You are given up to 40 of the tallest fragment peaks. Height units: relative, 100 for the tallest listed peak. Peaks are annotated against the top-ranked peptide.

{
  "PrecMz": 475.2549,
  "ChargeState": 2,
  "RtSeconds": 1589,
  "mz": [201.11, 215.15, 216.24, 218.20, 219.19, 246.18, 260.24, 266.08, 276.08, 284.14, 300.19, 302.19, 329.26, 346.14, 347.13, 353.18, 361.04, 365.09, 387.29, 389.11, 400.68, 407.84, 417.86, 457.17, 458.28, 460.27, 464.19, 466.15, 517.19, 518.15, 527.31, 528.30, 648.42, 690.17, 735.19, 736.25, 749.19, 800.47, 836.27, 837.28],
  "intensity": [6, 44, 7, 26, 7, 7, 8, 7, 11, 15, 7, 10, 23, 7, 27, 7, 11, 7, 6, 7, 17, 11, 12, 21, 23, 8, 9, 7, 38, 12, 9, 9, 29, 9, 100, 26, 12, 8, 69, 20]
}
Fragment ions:
218.20,y2 +AK
347.13,y3 +E
460.27,y4 +I
517.19,y5 +G
648.42,y6 +M
735.19,y7 +S
836.27,y8 +T
215.15,b2 +IT
302.19,b3 +S
201.11,y2-NH3
284.14,b3-H2O
466.15,precursor-H2O++
518.15,y5 13C
736.25,y7 13C
837.28,y8 13C
Possible identities:
* ITSMGIEAK	very strong, 99%
PTMs: none
Formula: C40H72N10O14S
Calculated monoisotopic mass: 948.4950 Da
Error: +0.2 ppm
Bonds covered: 7 of 8
Residues whose order the peaks leave open: A8-K9

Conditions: The biological source of the sample is Bacillus subtilis subsp. subtilis NCIB 3610 = ATCC 6051 = DSM 10. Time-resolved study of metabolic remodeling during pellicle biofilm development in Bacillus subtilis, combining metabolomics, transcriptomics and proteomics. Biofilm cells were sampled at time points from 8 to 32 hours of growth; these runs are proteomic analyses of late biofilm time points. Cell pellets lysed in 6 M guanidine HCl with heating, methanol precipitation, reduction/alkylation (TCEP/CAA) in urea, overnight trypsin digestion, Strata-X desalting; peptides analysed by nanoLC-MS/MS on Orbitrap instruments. Sample details: strain: NCIB 3610; material: pellicle biofilm cells; time: 32 h. Cleaved with trypsin. Precursors were fragmented using HCD. Fragment tolerance: 0.5 m/z.